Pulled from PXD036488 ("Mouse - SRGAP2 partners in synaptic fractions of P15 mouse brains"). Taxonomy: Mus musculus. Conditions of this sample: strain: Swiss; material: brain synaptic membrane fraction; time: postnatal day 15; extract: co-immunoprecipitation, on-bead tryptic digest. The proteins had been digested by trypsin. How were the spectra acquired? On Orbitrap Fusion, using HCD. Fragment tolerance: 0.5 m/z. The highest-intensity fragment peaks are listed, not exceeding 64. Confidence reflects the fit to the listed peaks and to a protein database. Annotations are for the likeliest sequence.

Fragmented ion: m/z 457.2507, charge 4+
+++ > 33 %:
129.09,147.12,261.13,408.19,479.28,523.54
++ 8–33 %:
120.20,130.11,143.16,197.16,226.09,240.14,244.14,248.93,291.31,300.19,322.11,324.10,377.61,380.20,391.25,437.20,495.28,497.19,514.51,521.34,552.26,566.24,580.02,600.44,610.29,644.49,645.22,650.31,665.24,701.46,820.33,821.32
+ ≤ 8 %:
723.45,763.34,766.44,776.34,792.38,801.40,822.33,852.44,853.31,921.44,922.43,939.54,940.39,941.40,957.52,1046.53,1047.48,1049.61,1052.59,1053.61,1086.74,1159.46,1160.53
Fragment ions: y1 +K 147.12, y2 +N 261.13, y3 +F 408.19, y4 +L 521.34, y5 +E 650.31, y6 +I 763.34, y7 +G 820.33, y8 +H 957.52, y8^2 479.28, y10^2 +IE 600.44, y1-18 129.09, y2-17 244.14, y3-17 391.25, y8-18 939.54, y13-18^2 776.34, b2-17 240.14, b4-17 497.19, b5-17 610.29, b6-17 723.45, b7-17 852.44, b10-18^2 580.02, b11-18^2 644.49, immonium F 120.20, y7 M+1 821.32, b7-17 M+1 853.31
Best candidate: QQKEIIEHGIELFNK
Estimated confidence: 0.99
Other possibilities: none
Mods: none
Molecular formula: C82H132N22O25
Theoretical neutral mass: 1824.9734 Da
Backbone bonds with an ion: 9 of 14
Source protein: Brefeldin A-inhibited guanine nucleotide-exchange protein 2 (Arfgef2, A2A5R2)
Position in protein: 649-663
Protein's organism: Mus musculus
Residues whose order the peaks leave open: Q1-I5, I6-E7